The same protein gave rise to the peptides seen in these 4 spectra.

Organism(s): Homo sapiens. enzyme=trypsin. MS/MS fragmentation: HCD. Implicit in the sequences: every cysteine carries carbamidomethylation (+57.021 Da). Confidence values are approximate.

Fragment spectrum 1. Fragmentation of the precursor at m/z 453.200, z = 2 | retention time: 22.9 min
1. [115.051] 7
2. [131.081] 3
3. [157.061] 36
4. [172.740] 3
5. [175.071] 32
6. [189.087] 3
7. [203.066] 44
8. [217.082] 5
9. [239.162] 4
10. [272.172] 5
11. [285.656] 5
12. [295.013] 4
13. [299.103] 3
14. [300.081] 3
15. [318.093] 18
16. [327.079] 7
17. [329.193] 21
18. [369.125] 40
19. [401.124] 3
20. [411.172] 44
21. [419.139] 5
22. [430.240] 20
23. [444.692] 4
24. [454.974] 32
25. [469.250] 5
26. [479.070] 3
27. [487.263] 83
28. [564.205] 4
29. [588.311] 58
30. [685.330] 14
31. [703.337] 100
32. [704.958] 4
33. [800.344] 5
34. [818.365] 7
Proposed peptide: SDDTGTGPR - near certain
Ion assignments:
mz,ion
175.07,a2
189.09,int. DT-CO
203.07,b2
217.08,int. DT
272.17,y2
285.66,y6-H2O++
300.08,b3-H2O
318.09,b3
329.19,y3
419.14,b4
430.24,y4
444.69,precursor-NH3++
469.25,y5-H2O
487.26,y5
588.31,y6
685.33,y7-H2O
703.34,y7
818.37,y8

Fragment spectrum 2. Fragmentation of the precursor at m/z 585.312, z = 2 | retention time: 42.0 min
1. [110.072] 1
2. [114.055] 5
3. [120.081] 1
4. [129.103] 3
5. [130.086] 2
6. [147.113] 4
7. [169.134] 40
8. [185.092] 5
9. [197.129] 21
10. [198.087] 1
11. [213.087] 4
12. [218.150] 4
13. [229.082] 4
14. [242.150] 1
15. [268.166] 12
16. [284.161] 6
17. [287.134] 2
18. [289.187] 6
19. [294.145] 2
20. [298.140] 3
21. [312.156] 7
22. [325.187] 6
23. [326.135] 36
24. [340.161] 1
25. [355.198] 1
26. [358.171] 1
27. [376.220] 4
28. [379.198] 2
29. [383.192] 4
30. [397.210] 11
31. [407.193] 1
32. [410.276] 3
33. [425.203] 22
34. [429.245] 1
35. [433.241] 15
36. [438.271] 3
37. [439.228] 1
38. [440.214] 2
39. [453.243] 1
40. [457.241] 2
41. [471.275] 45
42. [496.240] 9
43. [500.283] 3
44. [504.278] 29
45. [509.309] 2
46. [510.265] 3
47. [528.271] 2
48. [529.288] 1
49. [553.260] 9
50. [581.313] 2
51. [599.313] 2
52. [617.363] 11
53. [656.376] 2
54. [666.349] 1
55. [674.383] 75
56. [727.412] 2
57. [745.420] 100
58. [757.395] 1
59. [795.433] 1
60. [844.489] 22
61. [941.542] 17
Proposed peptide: (ac)-ADPVAGIAGSAAK - near certain
Ion assignments:
mz,ion
114.06,b1
129.10,y1-H2O
130.09,y1-NH3
147.11,y1
169.13,int. PV-CO
185.09,int. DP-CO
197.13,int. PV
213.09,int. DP
218.15,y2
229.08,b2
242.15,int. AGI
268.17,int. PVA
287.13,int. AGSA
289.19,y3
298.14,a3
312.16,int. DPV
325.19,int. PVAG
326.14,b3
376.22,y4
383.19,int. DPVA
397.21,a4
407.19,b4-H2O
425.20,b4
433.24,y5
438.27,int. PVAGI
471.28,y11++
496.24,b5
504.28,y6
509.31,int. PVAGIA
553.26,b6
617.36,y7
656.38,y8-H2O
666.35,b7
674.38,y8
727.41,y9-H2O
745.42,y9
844.49,y10
941.54,y11

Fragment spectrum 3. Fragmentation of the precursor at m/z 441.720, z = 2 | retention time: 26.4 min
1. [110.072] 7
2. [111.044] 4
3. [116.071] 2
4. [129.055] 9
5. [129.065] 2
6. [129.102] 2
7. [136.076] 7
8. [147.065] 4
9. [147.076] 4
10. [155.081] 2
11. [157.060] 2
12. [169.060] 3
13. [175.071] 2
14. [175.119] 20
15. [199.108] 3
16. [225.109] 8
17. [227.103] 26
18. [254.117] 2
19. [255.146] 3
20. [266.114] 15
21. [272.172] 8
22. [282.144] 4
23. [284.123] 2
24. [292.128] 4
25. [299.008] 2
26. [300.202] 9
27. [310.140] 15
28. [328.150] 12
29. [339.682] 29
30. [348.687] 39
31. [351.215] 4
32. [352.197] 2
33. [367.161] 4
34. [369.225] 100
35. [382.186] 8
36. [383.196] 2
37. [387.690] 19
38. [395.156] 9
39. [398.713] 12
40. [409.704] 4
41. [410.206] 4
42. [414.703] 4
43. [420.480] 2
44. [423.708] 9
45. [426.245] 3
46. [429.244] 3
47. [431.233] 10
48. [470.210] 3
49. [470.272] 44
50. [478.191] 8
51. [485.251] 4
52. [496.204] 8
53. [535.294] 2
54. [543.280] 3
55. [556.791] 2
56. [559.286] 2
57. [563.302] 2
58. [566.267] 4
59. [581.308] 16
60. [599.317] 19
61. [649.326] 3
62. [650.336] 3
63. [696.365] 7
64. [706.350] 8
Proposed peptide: EGPETPPR - near certain
Ion assignments:
mz,ion
155.08,int. GP
169.06,b2-H2O
175.12,y1
199.11,int. TP
227.10,int. PE
255.15,y2-NH3
266.11,b3-H2O
272.17,y2
284.12,b3
310.14,int. PET-H2O
328.15,int. PET
339.68,y6-H2O++
348.69,y6++
351.22,y3-H2O
352.20,y3-NH3
369.23,y3
395.16,b4-H2O
470.27,y4
496.20,b5-H2O
581.31,y5-H2O
599.32,y5
696.37,y6

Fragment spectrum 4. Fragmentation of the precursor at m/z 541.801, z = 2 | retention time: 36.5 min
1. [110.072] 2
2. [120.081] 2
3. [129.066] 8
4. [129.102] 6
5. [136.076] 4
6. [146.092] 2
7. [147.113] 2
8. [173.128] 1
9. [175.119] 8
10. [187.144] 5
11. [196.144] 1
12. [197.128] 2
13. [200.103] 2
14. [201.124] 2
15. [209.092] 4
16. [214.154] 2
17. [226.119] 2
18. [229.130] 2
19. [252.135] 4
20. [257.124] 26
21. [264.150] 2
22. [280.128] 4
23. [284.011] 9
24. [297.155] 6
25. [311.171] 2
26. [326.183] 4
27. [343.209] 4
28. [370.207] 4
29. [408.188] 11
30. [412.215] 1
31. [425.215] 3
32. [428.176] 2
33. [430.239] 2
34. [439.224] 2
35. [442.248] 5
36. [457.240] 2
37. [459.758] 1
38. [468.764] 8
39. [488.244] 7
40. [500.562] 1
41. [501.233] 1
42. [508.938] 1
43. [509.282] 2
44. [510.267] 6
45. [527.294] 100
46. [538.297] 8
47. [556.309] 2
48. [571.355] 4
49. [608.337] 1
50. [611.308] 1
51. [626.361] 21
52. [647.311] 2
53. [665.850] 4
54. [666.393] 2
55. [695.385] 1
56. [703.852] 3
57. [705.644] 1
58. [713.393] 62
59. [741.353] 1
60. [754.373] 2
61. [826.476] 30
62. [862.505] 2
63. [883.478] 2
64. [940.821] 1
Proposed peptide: GAQLSVPSPAR - near certain
Ion assignments:
mz,ion
129.07,b2
173.13,int. LS-CO
175.12,y1
197.13,int. VP
200.10,int. AQ
201.12,int. LS
229.13,a3
257.12,b3
264.15,y5++
326.18,y3-NH3
343.21,y3
370.21,b4
430.24,y4
457.24,b5
468.76,y9-H2O++
509.28,y5-H2O
510.27,y5-NH3
527.29,y5
538.30,b6-H2O
556.31,b6
626.36,y6
695.39,y7-H2O
713.39,y7
826.48,y8

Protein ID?
GAS2-like protein 1 (GAS2L1, Q99501).

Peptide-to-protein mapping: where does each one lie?
ADPVAGIAGSAAK (2-14), EGPETPPR (330-337), SDDTGTGPR (371-379), GAQLSVPSPAR (422-432).

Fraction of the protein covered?
covered=41; length=681 residues; coverage=6%